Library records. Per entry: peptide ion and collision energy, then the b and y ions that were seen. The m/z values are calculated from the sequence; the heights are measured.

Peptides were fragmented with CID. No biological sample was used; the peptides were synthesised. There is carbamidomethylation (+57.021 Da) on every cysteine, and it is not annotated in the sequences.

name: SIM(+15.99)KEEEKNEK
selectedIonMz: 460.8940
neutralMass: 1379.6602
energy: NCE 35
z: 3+
mzs: [147.113, 201.123, 259.650, 276.155, 303.152, 324.172, 348.159, 367.673, 388.693, 390.198, 432.194, 453.214, 476.254, 518.293, 553.263, 590.779, 605.296, 617.785, 647.321, 647.336, 734.339, 776.378, 863.382, 905.421, 991.477]
intensities: [1, 8, 3, 5, 1, 10, 2, 1, 4, 3, 8, 1, 1, 3, 2, 100, 4, 10, 4, 4, 8, 1, 1, 2, 1]
ann: ["y1", "b2", "y4++", "y2", "b5++", "y5++", "b3", "b6++", "y6++", "y3", "b7++", "y7++", "b4", "y4", "b9++", "y9++", "b5", "b10++", "y10++", "y5", "b6", "y6", "b7", "y7", "b8"]

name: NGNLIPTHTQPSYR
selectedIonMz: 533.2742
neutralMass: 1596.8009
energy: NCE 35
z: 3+
mzs: [172.072, 175.119, 213.111, 261.637, 286.115, 338.182, 376.190, 399.199, 424.225, 425.214, 444.720, 495.244, 512.283, 522.267, 543.770, 587.304, 600.312, 609.336, 650.326, 656.854, 710.383, 712.352, 713.875, 742.386, 751.373, 847.442, 888.432, 948.490, 1076.548, 1086.533]
intensities: [3, 4, 2, 2, 6, 1, 1, 14, 1, 1, 4, 19, 49, 16, 100, 2, 47, 1, 2, 51, 1, 2, 11, 5, 4, 1, 1, 1, 1, 1]
ann: ["b2", "y1", "y3++", "y4++", "b3", "y2", "y6++", "b4", "b8++", "y3", "y7++", "y8++", "b5", "y4", "y9++", "b11++", "y10++", "b6", "y5", "y11++", "b7", "b13++", "y12++", "y13++", "y6", "b8", "y7", "b9", "b10", "y9"]

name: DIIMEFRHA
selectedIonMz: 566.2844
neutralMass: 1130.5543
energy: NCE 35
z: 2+
mzs: [227.114, 229.118, 265.645, 330.167, 342.202, 383.215, 395.687, 452.229, 473.243, 508.771, 521.761, 530.283, 602.285, 659.326, 749.354, 790.366, 903.451, 905.455, 1042.514]
intensities: [7, 29, 1, 1, 25, 11, 19, 100, 7, 22, 37, 66, 6, 61, 1, 99, 34, 26, 1]
ann: ["y2", "b2", "y4++", "y5++", "b3", "y3", "y6++", "y7++", "b4", "y8++", "b8++", "y4", "b5", "y5", "b6", "y6", "y7", "b7", "b8"]

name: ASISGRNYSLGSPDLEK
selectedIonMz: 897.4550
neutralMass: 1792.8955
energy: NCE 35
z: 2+
mzs: [272.160, 276.155, 359.193, 389.239, 416.214, 425.214, 429.732, 473.248, 504.266, 525.272, 553.783, 572.315, 597.299, 601.319, 686.358, 688.351, 703.339, 718.362, 745.373, 759.881, 761.878, 818.420, 824.402, 849.421, 858.457, 861.936, 936.453, 945.489, 1049.537, 1106.559, 1108.552, 1193.591, 1222.595, 1290.644, 1378.696, 1405.671, 1435.718, 1518.755, 1522.750, 1635.834, 1647.797, 1722.866]
intensities: [1, 4, 1, 28, 1, 1, 1, 4, 4, 2, 1, 9, 2, 64, 9, 15, 4, 6, 40, 3, 14, 12, 6, 23, 16, 7, 18, 18, 56, 31, 8, 100, 9, 2, 1, 65, 4, 20, 3, 1, 22, 1]
ann: ["b3", "y2", "b4", "y3", "b5", "b8++", "y8++", "y9++", "y4", "b10++", "b11++", "b6", "b12++", "y5", "b7", "y6", "b14++", "y13++", "y7", "b15++", "y14++", "y15++", "b16++", "b8", "y8", "y16++", "b9", "y9", "b10", "b11", "y10", "b12", "y11", "b13", "y12", "b14", "y13", "b15", "y14", "y15", "b16", "y16"]

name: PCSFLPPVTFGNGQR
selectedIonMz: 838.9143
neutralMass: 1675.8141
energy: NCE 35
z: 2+
mzs: [258.091, 303.178, 345.123, 360.199, 390.193, 474.242, 488.254, 492.191, 531.263, 536.780, 593.322, 605.275, 666.857, 678.332, 702.328, 710.373, 779.379, 790.388, 799.381, 878.448, 898.449, 975.501, 999.497, 1072.553, 1146.565, 1185.637, 1203.587, 1317.630, 1332.706, 1374.651, 1419.738, 1502.710, 1579.769]
intensities: [3, 1, 2, 1, 1, 4, 1, 5, 3, 4, 1, 25, 1, 2, 3, 1, 6, 1, 1, 1, 4, 5, 1, 100, 1, 5, 1, 1, 2, 1, 3, 1, 1]
ann: ["b2", "y2", "b3", "y3", "y7++", "y4", "y9++", "b4", "y5", "y10++", "y11++", "b5", "y12++", "y6", "b6", "y13++", "y7", "y14++", "b7", "y8", "b8", "y9", "b9", "y10", "b10", "y11", "b11", "b12", "y12", "b13", "y13", "b14", "y14"]

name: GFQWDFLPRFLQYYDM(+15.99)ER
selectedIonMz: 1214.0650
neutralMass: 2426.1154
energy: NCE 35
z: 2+
mzs: [451.197, 519.235, 566.224, 634.262, 640.784, 718.835, 729.287, 767.361, 768.393, 781.330, 823.903, 849.925, 892.351, 894.414, 897.438, 931.457, 954.951, 988.970, 1020.409, 1047.991, 1062.488, 1112.020, 1127.009, 1133.493, 1147.568, 1280.562, 1294.637, 1407.721, 1436.663, 1533.715, 1535.779, 1646.800, 1698.843, 1793.868, 1861.906, 1908.895, 1976.933]
intensities: [21, 1, 1, 1, 1, 1, 2, 4, 4, 3, 2, 1, 3, 6, 96, 1, 2, 1, 2, 2, 1, 2, 1, 3, 8, 4, 3, 8, 1, 2, 9, 1, 6, 1, 7, 1, 100]
ann: ["y3", "b4", "y4", "b5", "y9++", "y10++", "y5", "y11++", "b12++", "b6", "y12++", "b13++", "y6", "b7", "y13++", "b14++", "y14++", "b15++", "y7", "y15++", "b16++", "y16++", "b17++", "y8", "b9", "y9", "b10", "b11", "y10", "y11", "b12", "y12", "b13", "y13", "b14", "y14", "b15"]